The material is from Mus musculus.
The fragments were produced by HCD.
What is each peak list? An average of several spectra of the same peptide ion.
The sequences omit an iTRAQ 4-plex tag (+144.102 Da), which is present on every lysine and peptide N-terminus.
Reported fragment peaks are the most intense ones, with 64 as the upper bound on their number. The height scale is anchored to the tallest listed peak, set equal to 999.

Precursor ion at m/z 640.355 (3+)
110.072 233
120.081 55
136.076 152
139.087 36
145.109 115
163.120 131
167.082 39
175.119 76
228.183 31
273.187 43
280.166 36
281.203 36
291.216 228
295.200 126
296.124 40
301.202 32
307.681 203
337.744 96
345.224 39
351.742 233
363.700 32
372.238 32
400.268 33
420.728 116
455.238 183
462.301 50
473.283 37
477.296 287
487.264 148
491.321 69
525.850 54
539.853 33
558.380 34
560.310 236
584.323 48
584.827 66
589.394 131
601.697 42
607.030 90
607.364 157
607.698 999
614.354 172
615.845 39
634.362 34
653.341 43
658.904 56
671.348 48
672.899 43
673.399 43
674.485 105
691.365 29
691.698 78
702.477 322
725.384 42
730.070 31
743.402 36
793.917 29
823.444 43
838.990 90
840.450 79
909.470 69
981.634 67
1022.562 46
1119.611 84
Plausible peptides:
1) KTALPLS(+79.97)PEHWK 99%
PTMs: phosphorylation on S7; Calculated monoisotopic mass: 1918.0443 Da; Explained intensity: 67%; Backbone bonds with an ion: 8 of 11; Organism: Mus musculus
Matched peaks: 110.072 Imm-H | 145.109 cleaved tag | 291.216 y1 | 295.200 b3^2 | 307.681 y3^2 | 351.742 b4^2 | 400.268 b5^2 | 420.728 y5^2 | 455.238 y6-H3PO4^2 | 477.296 y2 | 491.321 b7-H3PO4^2 | 539.853 b8-H3PO4^2 | 560.310 y8-H3PO4^2 | 589.394 b3 | 607.698 precursor-H3PO4^3 | 614.354 y3 | 672.899 b10-H3PO4^2 | 673.399 b10-H3PO4^2 M+1 | 674.485 a4 | 702.477 b4 | 725.384 y4-H2O | 743.402 y4 | 840.450 y5 | 909.470 y6-H3PO4 | 981.634 b7-H3PO4 | 1022.562 y7-H3PO4 | 1119.611 y8-H3PO4